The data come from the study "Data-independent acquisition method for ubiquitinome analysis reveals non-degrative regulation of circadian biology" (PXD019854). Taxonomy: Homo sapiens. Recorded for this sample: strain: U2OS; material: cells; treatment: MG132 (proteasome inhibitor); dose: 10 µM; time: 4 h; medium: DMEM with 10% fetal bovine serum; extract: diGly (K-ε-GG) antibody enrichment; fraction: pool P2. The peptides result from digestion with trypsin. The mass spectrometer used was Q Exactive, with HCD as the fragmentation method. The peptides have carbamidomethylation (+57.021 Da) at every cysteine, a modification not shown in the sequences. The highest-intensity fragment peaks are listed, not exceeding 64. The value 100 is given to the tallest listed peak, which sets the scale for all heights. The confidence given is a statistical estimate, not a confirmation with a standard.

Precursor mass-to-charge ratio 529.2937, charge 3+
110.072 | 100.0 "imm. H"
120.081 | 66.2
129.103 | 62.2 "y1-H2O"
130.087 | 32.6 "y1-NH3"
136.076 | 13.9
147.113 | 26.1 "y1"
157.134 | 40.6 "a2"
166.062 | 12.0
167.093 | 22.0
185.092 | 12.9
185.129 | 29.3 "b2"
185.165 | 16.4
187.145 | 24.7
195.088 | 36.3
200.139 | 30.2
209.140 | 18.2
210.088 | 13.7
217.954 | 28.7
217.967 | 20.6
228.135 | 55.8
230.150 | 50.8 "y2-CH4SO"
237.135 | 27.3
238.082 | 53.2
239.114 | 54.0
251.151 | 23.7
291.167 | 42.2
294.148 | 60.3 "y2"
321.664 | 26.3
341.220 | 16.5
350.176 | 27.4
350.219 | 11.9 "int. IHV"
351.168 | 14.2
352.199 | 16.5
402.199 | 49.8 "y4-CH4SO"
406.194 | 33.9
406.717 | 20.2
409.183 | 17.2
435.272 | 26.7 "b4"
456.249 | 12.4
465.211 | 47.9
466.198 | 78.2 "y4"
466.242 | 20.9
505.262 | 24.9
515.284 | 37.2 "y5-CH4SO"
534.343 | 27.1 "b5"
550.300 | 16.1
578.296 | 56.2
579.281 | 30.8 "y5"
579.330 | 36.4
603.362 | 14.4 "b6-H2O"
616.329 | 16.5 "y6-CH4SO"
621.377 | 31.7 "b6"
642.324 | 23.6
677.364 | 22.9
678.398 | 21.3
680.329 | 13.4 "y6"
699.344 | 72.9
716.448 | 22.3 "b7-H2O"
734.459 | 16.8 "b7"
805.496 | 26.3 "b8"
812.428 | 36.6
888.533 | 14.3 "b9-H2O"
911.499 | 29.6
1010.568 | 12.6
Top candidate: AIIHVSLATTLGDM(+15.99)K
Estimated probability: 99%
Modified residues: oxidation on M14 | Elemental formula: C69H120N18O22S | Theoretical neutral mass: 1584.8545 Da | Error: +3.0 ppm | Bonds covered: 11 of 14 | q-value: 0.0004 | Source protein: Tonsoku-like protein (TONSL, Q96HA7) | Residues: 352-366 | Measured neutral mass: 1584.859 Da | Order not fixed by the main ion series: A1-I2, I3-H4, G12-D13